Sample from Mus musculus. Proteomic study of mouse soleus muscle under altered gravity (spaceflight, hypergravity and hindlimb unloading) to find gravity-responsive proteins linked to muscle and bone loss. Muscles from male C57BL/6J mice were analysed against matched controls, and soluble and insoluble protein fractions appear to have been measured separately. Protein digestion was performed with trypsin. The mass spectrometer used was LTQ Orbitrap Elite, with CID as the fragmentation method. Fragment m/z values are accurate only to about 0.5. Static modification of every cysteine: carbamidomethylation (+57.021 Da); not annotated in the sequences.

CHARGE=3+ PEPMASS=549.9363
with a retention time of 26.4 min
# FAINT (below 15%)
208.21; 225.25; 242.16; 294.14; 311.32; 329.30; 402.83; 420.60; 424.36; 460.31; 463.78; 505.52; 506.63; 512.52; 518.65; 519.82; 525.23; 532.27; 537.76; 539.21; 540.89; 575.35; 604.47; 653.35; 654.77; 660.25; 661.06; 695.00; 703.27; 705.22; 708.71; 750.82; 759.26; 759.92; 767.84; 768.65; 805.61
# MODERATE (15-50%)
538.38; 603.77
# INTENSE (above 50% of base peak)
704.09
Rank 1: LQSIGTEN[+0.9840]TEENRR (90%)
Molecular formula: C65H110N22O28 | Monoisotopic mass: 1646.7860 Da | Bond coverage: 5 of 13 | Measured neutral mass: 1646.787 Da | Order not shown by the fragments: L1-Q2, G5-T9, E11-R14
Peak assignments: 704.09: y12++, 603.77: y10++, 695.00: y12-H2O++, 660.25: y11++, 242.16: b2, 537.76: b10++, 225.25: b2-NH3, 703.27: y5